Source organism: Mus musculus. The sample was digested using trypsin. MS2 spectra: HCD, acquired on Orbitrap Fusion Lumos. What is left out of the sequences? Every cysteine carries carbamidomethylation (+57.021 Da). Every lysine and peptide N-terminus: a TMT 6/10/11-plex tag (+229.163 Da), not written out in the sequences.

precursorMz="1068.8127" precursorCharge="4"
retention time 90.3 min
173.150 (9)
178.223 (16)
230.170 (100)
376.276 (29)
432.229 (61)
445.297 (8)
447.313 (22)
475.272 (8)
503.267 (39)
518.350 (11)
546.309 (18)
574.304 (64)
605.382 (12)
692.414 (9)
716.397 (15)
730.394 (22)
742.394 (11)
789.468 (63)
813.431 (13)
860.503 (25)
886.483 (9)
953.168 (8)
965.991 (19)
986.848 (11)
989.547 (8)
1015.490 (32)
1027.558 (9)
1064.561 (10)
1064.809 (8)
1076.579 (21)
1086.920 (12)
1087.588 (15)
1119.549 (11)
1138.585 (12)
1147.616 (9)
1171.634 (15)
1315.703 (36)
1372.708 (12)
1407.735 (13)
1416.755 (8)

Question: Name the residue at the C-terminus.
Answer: Lysine (K)

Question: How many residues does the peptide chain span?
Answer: 36 residues in total.

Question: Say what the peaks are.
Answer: 376.276: y1 +K | 447.313: y2 +A | 518.350: y3 +A | 605.382: y4 +S | 692.414: y5 +S | 789.468: y6 +P | 860.503: y7 +A | 989.547: y8 +E | 1076.579: y9 +S | 1147.616: y10 +A | 1315.703: y12 +PA | 1416.755: y13 +T | 1087.588: y18^2 | 1171.634: y20^2 +PA | 432.229: b2 +SD | 503.267: b3 +A | 574.304: b4 +A | 742.394: b6 +PA | 813.431: b7 +A | 1015.490: b9 +SD | 730.394: b11^2 +SK | 965.991: b16^2 | 475.272: a3 | 546.309: a4 | 1064.561: prec-NH3^4 | 445.297: internal SK | 230.170: intact tag | 1064.809: prec-NH3^4 M+1

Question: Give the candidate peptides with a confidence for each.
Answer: SDAAPAASDSKPSSAEPAPSSKETPAASEAPSSAAK [confident, 99%]